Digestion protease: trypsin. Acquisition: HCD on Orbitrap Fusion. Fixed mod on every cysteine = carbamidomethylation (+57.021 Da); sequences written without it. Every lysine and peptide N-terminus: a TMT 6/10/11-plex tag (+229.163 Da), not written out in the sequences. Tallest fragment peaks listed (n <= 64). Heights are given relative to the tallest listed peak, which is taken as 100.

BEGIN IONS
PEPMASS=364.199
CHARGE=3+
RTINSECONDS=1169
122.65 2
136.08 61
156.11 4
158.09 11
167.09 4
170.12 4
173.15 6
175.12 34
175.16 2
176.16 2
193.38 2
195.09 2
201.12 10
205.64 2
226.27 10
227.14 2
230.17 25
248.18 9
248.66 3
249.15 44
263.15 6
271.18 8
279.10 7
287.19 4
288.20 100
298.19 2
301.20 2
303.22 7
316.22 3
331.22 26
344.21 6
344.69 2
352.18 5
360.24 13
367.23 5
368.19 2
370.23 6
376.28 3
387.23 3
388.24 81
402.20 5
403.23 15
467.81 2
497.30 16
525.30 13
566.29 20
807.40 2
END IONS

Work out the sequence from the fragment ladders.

Taking the precursor at m/z 364.199 with its charge of 3+, we get a neutral mass of 1089.575 Da.

Series: y; read from: C-terminus; start: water plus a proton (19.018):
y1 175.12: +156.10 = R
y2 288.20: +113.08 = L/I
y3 403.23: +115.03 = D
y4 566.29: +163.06 = Y
The gap from the last y ion to the whole peptide (MH+) is 524.29, which corresponds to a gap, left open

Reading from the N-terminal end, the b series starts at a proton (1.007):
b1 331.22: +330.21 = T with the terminal +229.16
b2 388.24: +57.02 = G
b3 525.30: +137.06 = H

The match is TGHYDLR (calculated mass 1089.577 Da). The masses do not tell L from I, so that choice is not read from the ladders.

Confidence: very high, 99%
What each peak is: {"288.20": "y2", "388.24": "b2", "136.08": "imm. Y", "175.12": "y1", "331.22": "b1", "230.17": "whole tag", "566.29": "y4", "497.30": "a3", "403.23": "y3", "360.24": "a2", "525.30": "b3", "158.09": "y1-NH3", "271.18": "y2-NH3", "303.22": "a1", "279.10": "int. YD", "263.15": "b3++", "370.23": "b2-H2O", "402.20": "b5++", "352.18": "y5++", "167.09": "int. GH-CO", "195.09": "int. GH"}